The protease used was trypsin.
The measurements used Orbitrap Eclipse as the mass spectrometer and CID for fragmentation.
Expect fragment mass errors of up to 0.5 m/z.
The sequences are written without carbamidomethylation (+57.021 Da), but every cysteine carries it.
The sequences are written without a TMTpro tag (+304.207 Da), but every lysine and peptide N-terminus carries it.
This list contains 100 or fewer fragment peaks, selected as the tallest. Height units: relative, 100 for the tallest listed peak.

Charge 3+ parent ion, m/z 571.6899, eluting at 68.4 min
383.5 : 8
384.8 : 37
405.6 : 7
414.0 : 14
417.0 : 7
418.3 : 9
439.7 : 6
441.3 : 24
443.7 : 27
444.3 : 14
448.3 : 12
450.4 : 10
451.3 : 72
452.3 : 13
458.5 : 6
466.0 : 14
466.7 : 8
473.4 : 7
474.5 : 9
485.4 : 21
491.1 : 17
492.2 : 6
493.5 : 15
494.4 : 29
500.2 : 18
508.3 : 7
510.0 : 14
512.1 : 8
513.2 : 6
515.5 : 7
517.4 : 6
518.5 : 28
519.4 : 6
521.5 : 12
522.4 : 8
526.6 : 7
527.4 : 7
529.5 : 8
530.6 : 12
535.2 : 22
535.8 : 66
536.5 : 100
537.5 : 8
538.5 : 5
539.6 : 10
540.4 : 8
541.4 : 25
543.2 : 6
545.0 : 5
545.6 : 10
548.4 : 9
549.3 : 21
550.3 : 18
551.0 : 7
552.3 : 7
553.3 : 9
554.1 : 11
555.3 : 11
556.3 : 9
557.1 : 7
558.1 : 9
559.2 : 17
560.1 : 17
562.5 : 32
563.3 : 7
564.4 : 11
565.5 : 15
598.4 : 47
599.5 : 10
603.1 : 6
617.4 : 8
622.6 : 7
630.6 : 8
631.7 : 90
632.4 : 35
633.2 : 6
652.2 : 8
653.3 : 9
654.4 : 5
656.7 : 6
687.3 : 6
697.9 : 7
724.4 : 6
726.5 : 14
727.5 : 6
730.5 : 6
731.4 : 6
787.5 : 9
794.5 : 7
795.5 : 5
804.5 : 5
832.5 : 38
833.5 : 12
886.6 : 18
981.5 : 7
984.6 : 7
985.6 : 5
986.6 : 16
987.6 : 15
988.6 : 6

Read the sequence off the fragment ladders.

In neutral form, the 3+ precursor at m/z 571.6899 has a mass of 1712.048 Da.

Take water plus a proton (19.018) as the start and read the y series from the C-terminus:
y1 451.3: +432.3 = K(+304.21)
y2 598.4: +147.1 = F
y3 726.5: +128.1 = Q
The last y ion falls 986.6 short of MH+, which corresponds to a gap of unknown composition

From the N-terminus, the b series, with one proton (1.007) as its origin:
b? 617.4: +616.4 = a mass that would fit R + R, after taking off the terminal +304.21
b? 730.5: +113.1 = L/I
b? 787.5: +57.0 = G
b? 886.6: +99.1 = V

From b 886.6, y 726.5 and the neutral mass: 101.0 = T

Reading, N- to C-terminus: <616.4>LGVTQFK (unresolved stretches are given as masses). Read L as L or I.

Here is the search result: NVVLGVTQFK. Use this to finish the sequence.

616.4: (+304.21)-NVV, 616.387 by calculation
Whole peptide: calculated 1712.048 Da, measured 1712.048.

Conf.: very high
Matched peaks: b9++ = 631.7, y1 = 451.3, y2 = 598.4, b7++ = 494.4, b6 = 886.6, y3 = 726.5, y1 isotope = 452.3, y2 isotope = 599.5, b5 = 787.5, b3 = 617.4, y3 isotope = 727.5, b4 = 730.5